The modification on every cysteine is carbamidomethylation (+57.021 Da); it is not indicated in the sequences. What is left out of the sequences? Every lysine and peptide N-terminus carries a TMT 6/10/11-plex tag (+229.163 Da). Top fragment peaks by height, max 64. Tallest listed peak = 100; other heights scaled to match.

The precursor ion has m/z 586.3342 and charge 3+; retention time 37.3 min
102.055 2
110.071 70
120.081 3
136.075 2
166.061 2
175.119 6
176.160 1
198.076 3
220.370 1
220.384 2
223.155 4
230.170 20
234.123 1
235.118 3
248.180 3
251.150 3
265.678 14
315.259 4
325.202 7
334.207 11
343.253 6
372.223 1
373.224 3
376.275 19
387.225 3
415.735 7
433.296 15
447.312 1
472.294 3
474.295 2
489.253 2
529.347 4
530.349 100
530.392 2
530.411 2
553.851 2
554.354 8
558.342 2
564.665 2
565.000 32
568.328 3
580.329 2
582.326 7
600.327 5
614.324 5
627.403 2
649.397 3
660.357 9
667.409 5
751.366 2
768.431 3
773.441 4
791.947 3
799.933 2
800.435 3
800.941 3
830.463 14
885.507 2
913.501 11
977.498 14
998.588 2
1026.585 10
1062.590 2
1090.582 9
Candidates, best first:
1) IGMELGM[Oxidation]IHPGK (prob. 99%)
Modifications: oxidation on M7
Formula: C72[13C]8H135N17[15N]2O20S2
Precursor mass error: +1.5 ppm
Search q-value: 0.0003
Organism: Oceanidesulfovibrio marinus
Neutral mass: 1755.981 Da
Order taken from the database: G2-E4
Fragment matches: 530.349 y3+ | 110.071 imm(H) | 565.000 prec-CH4SO+++ | 230.170 tag ion | 376.275 y1+ | 433.296 y2+ | 265.678 y3++ | 977.498 b7+ | 830.463 b6+ | 913.501 b7-CH4SO+ | 334.207 y4++ | 1026.585 b8-CH4SO+ | 660.357 b4+ | 1090.582 b8+ | 343.253 b1+ | 614.324 b9++ | 667.409 y4+ | 315.259 a1+ | 223.155 internal-IH-CO | 773.441 b5+ | 649.397 y4-H2O+ | 235.118 internal-HP | 251.150 internal-IH | 580.329 prec-H2O+++ | 1062.590 a8+ | 102.055 imm(E)

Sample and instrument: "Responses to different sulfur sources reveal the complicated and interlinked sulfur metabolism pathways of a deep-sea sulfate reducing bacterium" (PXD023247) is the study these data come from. Sample species: Oceanidesulfovibrio marinus. Conditions of this sample: run type: fraction series; strain: CS1; material: cells. Proteins were cut into peptides with trypsin. Note that the data were acquired on Q Exactive Plus with HCD fragmentation.